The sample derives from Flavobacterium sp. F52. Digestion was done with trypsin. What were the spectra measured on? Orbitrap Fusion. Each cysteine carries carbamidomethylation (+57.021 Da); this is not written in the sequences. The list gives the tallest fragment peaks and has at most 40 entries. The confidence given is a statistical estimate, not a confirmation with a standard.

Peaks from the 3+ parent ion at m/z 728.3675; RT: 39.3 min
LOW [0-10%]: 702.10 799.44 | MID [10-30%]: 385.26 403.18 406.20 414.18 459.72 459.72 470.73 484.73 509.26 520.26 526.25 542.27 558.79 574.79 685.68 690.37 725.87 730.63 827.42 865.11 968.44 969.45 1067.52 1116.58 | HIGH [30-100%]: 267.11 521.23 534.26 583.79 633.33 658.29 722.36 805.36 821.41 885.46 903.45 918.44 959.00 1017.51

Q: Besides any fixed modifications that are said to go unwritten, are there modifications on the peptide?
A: No, none.

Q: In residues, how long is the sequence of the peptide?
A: 19 residues.

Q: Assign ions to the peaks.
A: 406.20 = y4 | 521.23 = y5 | 658.29 = y6 | 805.36 = y7 | 403.18 = y7++ | 918.44 = y8 | 459.72 = y8++ | 1017.51 = y9 | 509.26 = y9++ | 1116.58 = y10 | 558.79 = y10++ | 821.41 = y15++ | 885.46 = y16++ | 959.00 = y17++ | 267.11 = b2 | 414.18 = b3 | 542.27 = b4 | 968.44 = b8 | 484.73 = b8++ | 1067.52 = b9 | 534.26 = b9++ | 583.79 = b10++ | 633.33 = b11++ | 574.79 = b10-H2O++ | 722.36 = precursor-H2O+++ | 526.25 = internal-PDDVV | 969.45 = b8 isotope

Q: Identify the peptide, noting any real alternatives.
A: EHFKPDDVVVVLFHDSGSR, 99%

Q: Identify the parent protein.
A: Cystathionine beta-synthase (cbs_2, A0AAC9CZC2, Flavobacterium anhuiense), residues 290 to 308 (not unique: other genes encoding it, 2).

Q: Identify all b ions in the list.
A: b2, b3, b4, b8, b9, b10 and b11.

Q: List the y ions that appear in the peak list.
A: y4, y5, y6, y7, y8, y9, y10, y15, y16 and y17.